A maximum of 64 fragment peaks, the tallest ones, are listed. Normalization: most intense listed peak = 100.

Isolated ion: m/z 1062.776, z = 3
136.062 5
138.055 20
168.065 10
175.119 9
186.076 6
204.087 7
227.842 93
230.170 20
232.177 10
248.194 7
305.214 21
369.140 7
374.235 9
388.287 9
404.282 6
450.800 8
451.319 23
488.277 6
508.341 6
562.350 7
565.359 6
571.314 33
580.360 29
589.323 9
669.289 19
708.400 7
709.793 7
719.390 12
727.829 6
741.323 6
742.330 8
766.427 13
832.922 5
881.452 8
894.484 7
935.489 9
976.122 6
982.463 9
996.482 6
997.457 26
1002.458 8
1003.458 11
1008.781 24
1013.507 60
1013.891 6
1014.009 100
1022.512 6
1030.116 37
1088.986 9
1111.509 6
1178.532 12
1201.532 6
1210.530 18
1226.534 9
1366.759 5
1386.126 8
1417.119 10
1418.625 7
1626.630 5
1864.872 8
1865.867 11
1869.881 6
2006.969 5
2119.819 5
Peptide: [+304.2071]-S[+79.9663]NT[+79.9663]PM[+15.9949]GDK[+304.2071]DDDDDDDADEK[+304.2071]
Confidence in the match: confident
Next best: none
Modifications: a TMTpro tag on the N-terminus, phosphorylation on S1, phosphorylation on T3, oxidation on M5, a TMTpro tag on K8 and a TMTpro tag on K19 | Calculated monoisotopic mass: 3185.3090 Da | Matched intensity: 25% | Backbone bonds with an ion: 9 of 18 | Protein match: E3 ubiquitin-protein ligase UBR4 (UBR4, Q5T4S7) | Species: Homo sapiens | Neutral mass: 3185.306 Da | Stretches of unproven order: S1-T3, P4-D7, K8-D11, A16-D17
Peak identities:
136.062 5 ?
138.055 20 ?
168.065 10 ?
175.119 9 ?
186.076 6 ?
204.087 7 ?
227.842 93 ?
230.170 20 ?
232.177 10 ?
248.194 7 ?
305.214 21 tag ion
369.140 7 ?
374.235 9 ?
388.287 9 ?
404.282 6 ?
450.800 8 ?
451.319 23 y1
488.277 6 b2-98
508.341 6 ?
562.350 7 y2-18
565.359 6 ?
571.314 33 ?
580.360 29 y2
589.323 9 ?
669.289 19 b3-98
708.400 7 ?
709.793 7 ?
719.390 12 ?
727.829 6 ?
741.323 6 ?
742.330 8 ?
766.427 13 y4
832.922 5 ?
881.452 8 y5
894.484 7 ?
935.489 9 ?
976.122 6 ?
982.463 9 ?
996.482 6 y6
997.457 26 ?
1002.458 8 y12^2
1003.458 11 ?
1008.781 24 ?
1013.507 60 ?
1013.891 6 ?
1014.009 100 ?
1022.512 6 ?
1030.116 37 precursor-98^3
1088.986 9 ?
1111.509 6 y7
1178.532 12 y16-64^2
1201.532 6 y16-18^2
1210.530 18 y16^2
1226.534 9 y8
1366.759 5 ?
1386.126 8 ?
1417.119 10 ?
1418.625 7 ?
1626.630 5 ?
1864.872 8 ?
1865.867 11 ?
1869.881 6 ?
2006.969 5 ?
2119.819 5 ?

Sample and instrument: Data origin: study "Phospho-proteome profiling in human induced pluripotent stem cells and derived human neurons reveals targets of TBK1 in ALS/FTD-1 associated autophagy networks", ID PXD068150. Sample origin: Homo sapiens. Recorded for this sample: method: TMTpro 18-plex, Orbitrap HCD MS2. The digestion used trypsin. Note that fragmentation was by HCD.